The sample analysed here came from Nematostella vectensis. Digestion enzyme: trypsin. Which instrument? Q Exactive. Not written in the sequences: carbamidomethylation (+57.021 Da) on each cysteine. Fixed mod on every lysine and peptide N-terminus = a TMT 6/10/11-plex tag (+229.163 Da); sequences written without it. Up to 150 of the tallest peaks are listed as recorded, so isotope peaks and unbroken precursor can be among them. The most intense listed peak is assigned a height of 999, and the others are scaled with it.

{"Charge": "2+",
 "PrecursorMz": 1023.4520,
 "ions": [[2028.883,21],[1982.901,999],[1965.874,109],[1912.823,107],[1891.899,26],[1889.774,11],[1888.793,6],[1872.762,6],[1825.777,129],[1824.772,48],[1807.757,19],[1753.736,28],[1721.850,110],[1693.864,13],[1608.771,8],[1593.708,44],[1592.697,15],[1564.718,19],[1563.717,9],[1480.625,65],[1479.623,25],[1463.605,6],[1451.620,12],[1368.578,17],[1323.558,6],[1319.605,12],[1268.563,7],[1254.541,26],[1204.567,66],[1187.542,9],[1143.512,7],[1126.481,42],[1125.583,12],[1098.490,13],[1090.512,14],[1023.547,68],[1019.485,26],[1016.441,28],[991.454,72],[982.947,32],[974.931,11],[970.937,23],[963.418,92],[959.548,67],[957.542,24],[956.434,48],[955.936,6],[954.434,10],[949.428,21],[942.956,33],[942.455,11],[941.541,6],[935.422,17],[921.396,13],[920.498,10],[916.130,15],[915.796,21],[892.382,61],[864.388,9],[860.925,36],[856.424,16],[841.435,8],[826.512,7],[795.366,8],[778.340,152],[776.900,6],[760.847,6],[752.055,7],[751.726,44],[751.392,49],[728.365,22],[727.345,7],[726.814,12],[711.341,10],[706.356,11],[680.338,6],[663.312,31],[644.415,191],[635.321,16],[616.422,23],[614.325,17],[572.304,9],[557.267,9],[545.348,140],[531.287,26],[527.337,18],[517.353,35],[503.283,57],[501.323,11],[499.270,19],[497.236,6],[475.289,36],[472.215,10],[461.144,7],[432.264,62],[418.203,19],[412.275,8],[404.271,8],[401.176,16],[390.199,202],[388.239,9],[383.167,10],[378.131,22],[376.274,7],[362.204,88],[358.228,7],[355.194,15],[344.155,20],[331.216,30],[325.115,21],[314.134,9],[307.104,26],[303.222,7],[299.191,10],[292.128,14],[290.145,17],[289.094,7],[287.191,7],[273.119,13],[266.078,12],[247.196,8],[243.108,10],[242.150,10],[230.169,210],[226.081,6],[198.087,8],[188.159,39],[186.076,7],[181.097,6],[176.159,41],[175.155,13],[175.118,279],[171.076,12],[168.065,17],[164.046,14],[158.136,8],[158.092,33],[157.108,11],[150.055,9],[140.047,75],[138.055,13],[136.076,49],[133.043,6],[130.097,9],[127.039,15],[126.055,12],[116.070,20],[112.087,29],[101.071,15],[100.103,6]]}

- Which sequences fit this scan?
  CICDNAYQNM[+15.9949]LQDR
Match probability: 0.99

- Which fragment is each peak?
  175.118 = y1 | 290.145 = y2 | 418.203 = y3 | 531.287 = y4 | 1268.563 = y10 | 390.199 = b1 | 503.283 = b2 | 663.312 = b3 | 778.340 = b4 | 892.382 = b5 | 963.418 = b6 | 1126.481 = b7 | 1254.541 = b8 | 1368.578 = b9 | 157.108 = y1-H2O | 158.092 = y1-NH3 | 273.119 = y2-NH3 | 401.176 = y3-NH3 | 614.325 = y5-CH4SO | 728.365 = y6-CH4SO | 856.424 = y7-CH4SO | 1019.485 = y8-CH4SO | 1204.567 = y10-CH4SO | 1479.623 = y12-CH4SO | 1592.697 = y13-CH4SO | 1451.620 = b10-CH4SO | 362.204 = a1 | 475.289 = a2 | 635.321 = a3 | 864.388 = a5 | 935.422 = a6 | 1098.490 = a7 | 991.454 = precursor-CH4SO(2+) | 461.144 = int CDNA | 101.071 = imm Q | 112.087 = imm R-NH3 | 133.043 = imm C(cam) | 136.076 = imm Y | 230.169 = intact tag